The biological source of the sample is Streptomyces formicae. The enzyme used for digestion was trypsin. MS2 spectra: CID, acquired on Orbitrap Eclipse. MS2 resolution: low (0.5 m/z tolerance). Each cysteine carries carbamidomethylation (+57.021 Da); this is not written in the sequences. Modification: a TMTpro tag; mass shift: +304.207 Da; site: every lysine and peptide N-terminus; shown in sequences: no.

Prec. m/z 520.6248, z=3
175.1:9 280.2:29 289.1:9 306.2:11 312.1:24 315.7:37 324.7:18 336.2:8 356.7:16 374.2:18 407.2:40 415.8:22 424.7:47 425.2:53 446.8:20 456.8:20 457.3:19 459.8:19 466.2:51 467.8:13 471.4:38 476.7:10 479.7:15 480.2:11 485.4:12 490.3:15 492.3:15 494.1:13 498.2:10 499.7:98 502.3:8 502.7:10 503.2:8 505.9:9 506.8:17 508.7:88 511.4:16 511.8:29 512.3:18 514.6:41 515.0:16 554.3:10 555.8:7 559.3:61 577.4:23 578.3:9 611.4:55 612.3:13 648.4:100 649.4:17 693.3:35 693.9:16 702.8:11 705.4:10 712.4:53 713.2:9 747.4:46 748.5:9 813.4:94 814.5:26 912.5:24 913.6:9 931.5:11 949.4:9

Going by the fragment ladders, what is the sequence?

The neutral mass calculated from the precursor m/z 520.6248 and charge 3+ is 1558.853 Da.

The y series goes from the C-terminus, and its starting value is water plus a proton (19.018):
y1 175.1: +156.1 = R
y2 312.1: +137.0 = H
y3 425.2: +113.1 = L/I
y4 611.4: +186.2 = W
y5 712.4: +101.0 = T
y6 813.4: +101.0 = T
y7 912.5: +99.1 = V
MH+ exceeds the last y ion by 647.4, corresponding to a gap (residues unknown)

b series (read from the N-terminus; start 1.007, a proton):
b2 490.3: +489.3 = a mass that would fit A + N, or G + Q, after taking off the terminal +304.21
b3 577.4: +87.1 = S
b4 648.4: +71.0 = A
b5 747.4: +99.0 = V
b7 949.4: +202.0 = a mass that would fit A + M, or D + S, or T + T

Combined: (489.3 Da)SAVTTWLHR. These steps give only the mass of each gap. Mass does not tell L from I, so L stands for either.

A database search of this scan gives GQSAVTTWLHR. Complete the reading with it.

489.3 Da is [TMTpro]-GQ, whose residues add up to 489.287.
Whole peptide: calculated 1558.854 Da, measured 1558.853.

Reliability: confident, 99%
Marked peaks: 175.1: y1, 312.1: y2, 425.2: y3, 611.4: y4, 306.2: y4 2+, 712.4: y5, 356.7: y5 2+, 813.4: y6, 912.5: y7, 456.8: y7 2+, 492.3: y8 2+, 490.3: b2, 577.4: b3, 648.4: b4, 747.4: b5, 374.2: b5 2+, 424.7: b6 2+, 949.4: b7, 693.3: b10 2+, 415.8: b6-H2O 2+, 931.5: b7-H2O, 466.2: b7-H2O 2+, 407.2: y6 2+ or y3-H2O, 559.3: b3-H2O or b8-H2O 2+, 514.6: precursor-H2O 3+, 578.3: b3 iso1, 612.3: y4 iso1, 649.4: b4 iso1, 748.5: b5 iso1, 814.5: y6 iso1, 913.6: y7 iso1